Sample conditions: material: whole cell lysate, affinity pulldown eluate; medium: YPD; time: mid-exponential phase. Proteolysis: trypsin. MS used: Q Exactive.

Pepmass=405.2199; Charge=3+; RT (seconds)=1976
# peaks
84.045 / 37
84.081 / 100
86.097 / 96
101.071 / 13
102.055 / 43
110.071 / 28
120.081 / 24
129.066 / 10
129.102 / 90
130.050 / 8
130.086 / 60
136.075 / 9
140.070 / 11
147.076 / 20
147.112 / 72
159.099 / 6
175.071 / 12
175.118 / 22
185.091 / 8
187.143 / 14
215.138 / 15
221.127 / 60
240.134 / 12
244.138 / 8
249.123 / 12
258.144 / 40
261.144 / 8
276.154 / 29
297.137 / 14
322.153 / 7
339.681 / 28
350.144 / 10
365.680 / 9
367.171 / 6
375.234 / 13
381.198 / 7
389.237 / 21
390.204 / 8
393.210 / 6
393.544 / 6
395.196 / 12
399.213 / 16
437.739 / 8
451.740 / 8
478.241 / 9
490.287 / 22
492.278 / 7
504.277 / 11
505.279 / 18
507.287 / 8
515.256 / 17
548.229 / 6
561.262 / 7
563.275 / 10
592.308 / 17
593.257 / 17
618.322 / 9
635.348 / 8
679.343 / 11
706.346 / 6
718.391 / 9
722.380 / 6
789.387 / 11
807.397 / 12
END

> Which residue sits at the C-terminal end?
K (lysine).

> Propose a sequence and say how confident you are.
{"ETHKDLTIEK": "very high, 99%"}

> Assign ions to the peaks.
y1	147.112
y2	276.154
y3	389.237
y4	490.287
y6	718.391
y8++	492.278
y1-H2O	129.102
y1-NH3	130.086
y2-H2O	258.144
b3-H2O	350.144
b4-H2O	478.241
b5-H2O++	297.137
b6-H2O	706.346
b7-H2O	807.397
a1	102.055
precursor-H2O+++	399.213
int(LT-CO)	187.143
int(LT)	215.138
imm E-H2O	84.045
imm K-NH3	84.081
imm L/I	86.097
imm H	110.071

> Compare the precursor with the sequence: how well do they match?
Referenced to the computed m/z of 405.2189, the error is +2.3 ppm.

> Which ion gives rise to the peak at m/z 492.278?
That's y8++ at m/z 492.278, in other words the last 8 residues (HKDLTIEK), charge 2+.

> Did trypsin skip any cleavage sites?
1, located after K4.